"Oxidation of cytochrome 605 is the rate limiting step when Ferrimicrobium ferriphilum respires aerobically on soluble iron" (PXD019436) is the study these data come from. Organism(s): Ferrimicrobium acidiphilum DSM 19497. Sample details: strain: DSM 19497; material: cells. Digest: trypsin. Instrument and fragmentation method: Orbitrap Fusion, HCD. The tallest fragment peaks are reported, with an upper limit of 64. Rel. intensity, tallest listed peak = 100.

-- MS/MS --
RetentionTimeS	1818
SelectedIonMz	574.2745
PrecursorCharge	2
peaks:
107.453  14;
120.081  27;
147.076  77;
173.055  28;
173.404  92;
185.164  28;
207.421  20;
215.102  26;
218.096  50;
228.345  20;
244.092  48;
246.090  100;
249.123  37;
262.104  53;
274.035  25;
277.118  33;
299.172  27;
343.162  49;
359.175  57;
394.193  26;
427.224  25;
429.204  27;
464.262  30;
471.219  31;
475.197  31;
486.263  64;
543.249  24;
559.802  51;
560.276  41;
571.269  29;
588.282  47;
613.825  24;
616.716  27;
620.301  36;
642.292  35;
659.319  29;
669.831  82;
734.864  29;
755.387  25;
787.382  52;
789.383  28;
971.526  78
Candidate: NMITGAAQVDGA
ID confidence: 99%
Alternative assignments: n/a
Modified residues: none
Bonds covered: 7 of 11
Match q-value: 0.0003
Taxon: Ferrimicrobium acidiphilum
Observed mass: 1146.534 Da
Termini: one end was not made by the enzyme
Order taken from the database: N1-M2, T4-A6, G11-A12
Labelled peaks: y2 = 147.076 | internal DG = 173.055 | internal VD = 215.102 | a2 = 218.096 | y3-H2O = 244.092 | b2 = 246.090 | y3 = 262.104 | internal AQV = 299.172 | y4-H2O = 343.162 | b3 = 359.175 | y5-H2O = 471.219 | y6-NH3 = 543.249 | y6 = 560.276 | b6 = 588.282 | b7-NH3 = 642.292 | b7 = 659.319 | b8 = 787.382 | y9 = 789.383